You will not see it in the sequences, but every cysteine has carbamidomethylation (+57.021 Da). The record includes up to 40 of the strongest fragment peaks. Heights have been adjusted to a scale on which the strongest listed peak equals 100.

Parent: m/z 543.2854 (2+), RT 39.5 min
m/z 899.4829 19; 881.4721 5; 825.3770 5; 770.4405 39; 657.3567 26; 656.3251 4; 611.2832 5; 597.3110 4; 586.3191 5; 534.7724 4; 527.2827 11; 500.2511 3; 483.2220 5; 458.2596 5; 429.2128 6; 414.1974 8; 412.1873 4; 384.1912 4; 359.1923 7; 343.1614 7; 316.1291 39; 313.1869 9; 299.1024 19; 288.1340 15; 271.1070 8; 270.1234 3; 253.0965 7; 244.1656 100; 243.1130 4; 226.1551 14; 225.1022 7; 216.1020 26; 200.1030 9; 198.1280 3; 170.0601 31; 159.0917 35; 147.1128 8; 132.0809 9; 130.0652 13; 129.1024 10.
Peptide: WEIAQVDPK
Estimated confidence: 99%
Molecular formula: C50H76N12O15
Theoretical neutral mass: 1084.5553 Da
Protein match: Protein canopy homolog 2 (CNPY2, Q9Y2B0)
Precursor neutral mass: 1084.556 Da
Residues the ladder does not order: none
Peak annotations: 129.1024: y1-H2O; 147.1128: y1; 159.0917: Imm-W; 200.1030: AQ internal; 226.1551: y2-H2O; 244.1656: y2; 288.1340: a2; 313.1869: IAQ internal; 316.1291: b2; 343.1614: QVD internal; 359.1923: y3; 414.1974: AQVD internal; 429.2128: b3; 458.2596: y4; 500.2511: b4; 534.7724: parent-NH3++; 586.3191: y5; 611.2832: b5-NH3; 657.3567: y6; 770.4405: y7; 825.3770: b7-NH3; 881.4721: y8-H2O; 899.4829: y8

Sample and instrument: Sample source (organism): Homo sapiens. Fragmentation used: HCD.